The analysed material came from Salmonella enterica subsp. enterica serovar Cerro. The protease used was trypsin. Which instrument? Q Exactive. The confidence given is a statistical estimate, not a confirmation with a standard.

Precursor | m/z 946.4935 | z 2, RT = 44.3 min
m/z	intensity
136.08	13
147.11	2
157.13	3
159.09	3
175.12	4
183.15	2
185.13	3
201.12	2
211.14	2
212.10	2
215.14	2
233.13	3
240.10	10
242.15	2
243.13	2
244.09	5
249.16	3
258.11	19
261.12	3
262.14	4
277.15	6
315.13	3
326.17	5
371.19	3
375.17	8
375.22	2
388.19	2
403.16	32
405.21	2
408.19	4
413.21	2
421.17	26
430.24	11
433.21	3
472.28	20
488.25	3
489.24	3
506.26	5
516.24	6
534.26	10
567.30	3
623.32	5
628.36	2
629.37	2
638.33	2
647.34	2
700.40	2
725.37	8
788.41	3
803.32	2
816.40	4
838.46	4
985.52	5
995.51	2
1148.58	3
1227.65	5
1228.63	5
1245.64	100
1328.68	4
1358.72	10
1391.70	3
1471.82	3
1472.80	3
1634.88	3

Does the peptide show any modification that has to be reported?
Modifications to report: none.

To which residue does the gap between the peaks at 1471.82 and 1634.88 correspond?
A difference of 163.06 is observed; it matches tyrosine (Y), residue mass 163.06.

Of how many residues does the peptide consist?
A total of 16 residues.

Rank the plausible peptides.
EQYLIPYFISAHPGTR [probable, 90%]

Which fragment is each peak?
136.08 = imm(Y) | 175.12 = y1 | 183.15 = internal IP-CO | 201.12 = internal IS | 211.14 = internal IP | 233.13 = internal PY-CO | 240.10 = b2-H2O | 249.16 = internal YL-CO | 258.11 = b2 | 261.12 = internal PY | 277.15 = internal YL | 403.16 = b3-H2O | 405.21 = internal QYL | 408.19 = internal PYF | 413.21 = y4-NH3 | 421.17 = b3 | 430.24 = y4 | 506.26 = a4 | 516.24 = b4-H2O | 534.26 = b4 | 567.30 = y5 | 623.32 = y11^2 | 638.33 = y6 | 647.34 = b5 | 725.37 = y7 | 838.46 = y8 | 985.52 = y9 | 1148.58 = y10 | 1245.64 = y11 | 1358.72 = y12 | 1471.82 = y13 | 1634.88 = y14

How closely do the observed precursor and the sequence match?
The mass error is +5.1 ppm, as the calculated m/z is 946.4887.

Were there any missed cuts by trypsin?
It has none.

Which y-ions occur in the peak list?
y1, y4, y5, y6, y7, y8, y9, y10, y11, y12, y13 and y14.